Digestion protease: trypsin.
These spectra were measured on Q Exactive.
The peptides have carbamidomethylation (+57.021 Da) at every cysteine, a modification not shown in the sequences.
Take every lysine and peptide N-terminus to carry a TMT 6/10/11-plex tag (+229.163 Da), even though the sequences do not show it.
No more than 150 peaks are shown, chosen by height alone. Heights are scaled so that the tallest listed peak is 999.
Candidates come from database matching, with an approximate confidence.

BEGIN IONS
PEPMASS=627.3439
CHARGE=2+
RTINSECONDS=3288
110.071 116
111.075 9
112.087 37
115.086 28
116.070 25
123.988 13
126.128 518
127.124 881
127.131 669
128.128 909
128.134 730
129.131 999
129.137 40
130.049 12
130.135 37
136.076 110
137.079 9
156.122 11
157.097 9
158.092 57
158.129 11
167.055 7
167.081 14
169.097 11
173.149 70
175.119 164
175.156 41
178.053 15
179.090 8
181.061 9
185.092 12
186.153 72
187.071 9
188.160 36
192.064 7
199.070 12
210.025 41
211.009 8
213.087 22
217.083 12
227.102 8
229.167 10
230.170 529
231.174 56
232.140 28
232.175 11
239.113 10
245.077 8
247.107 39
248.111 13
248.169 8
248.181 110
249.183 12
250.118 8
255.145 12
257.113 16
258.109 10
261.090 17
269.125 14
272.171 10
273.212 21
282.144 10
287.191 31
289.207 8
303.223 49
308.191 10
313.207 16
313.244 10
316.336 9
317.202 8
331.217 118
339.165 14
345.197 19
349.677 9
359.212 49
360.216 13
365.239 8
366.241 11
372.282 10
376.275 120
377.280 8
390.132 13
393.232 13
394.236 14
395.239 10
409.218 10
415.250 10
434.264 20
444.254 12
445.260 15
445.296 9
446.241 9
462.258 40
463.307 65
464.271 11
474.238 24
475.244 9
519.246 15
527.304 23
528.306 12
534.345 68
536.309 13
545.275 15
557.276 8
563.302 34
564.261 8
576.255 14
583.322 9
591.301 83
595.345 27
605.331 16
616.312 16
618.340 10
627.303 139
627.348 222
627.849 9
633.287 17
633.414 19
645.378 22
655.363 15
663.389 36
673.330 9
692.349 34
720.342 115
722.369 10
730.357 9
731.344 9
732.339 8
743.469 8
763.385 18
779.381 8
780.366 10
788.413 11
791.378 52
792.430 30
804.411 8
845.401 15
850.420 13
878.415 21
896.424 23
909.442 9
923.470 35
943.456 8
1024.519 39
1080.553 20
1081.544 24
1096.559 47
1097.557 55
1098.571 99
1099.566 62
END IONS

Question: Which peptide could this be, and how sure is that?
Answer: TMEEASK
Posterior probability: 0.99
Alternatives: none found

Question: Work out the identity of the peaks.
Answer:
- 126.128: reporter
- 127.124: reporter
- 127.131: reporter
- 128.128: reporter
- 128.134: reporter
- 129.131: reporter
- 129.137: reporter
- 130.135: reporter
- 230.170: cleaved tag
- 231.174: cleaved tag isotope
- 232.175: cleaved tag 2nd isotope
- 303.223: a1+
- 331.217: b1+
- 376.275: y1+
- 377.280: y1+ isotope
- 390.132: int(MEE)
- 434.264: a2+
- 445.296: y2-H2O+
- 462.258: b2+
- 463.307: y2+
- 534.345: y3+
- 563.302: a3+
- 591.301: b3+
- 618.340: prec-H2O++
- 627.348: prec++
- 627.849: prec++ isotope
- 645.378: y4-H2O+
- 663.389: y4+
- 692.349: a4+
- 720.342: b4+
- 763.385: a5+
- 791.378: b5+
- 792.430: y5+
- 850.420: a6+
- 878.415: b6+
- 923.470: y6+

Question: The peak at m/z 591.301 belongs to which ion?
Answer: The signal at m/z 591.301 corresponds to b3+, namely the first 3 residues (TME), charge 1+.

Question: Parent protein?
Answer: Glycylpeptide N-tetradecanoyltransferase 1 (NMT1, P30419), residues 108 to 114.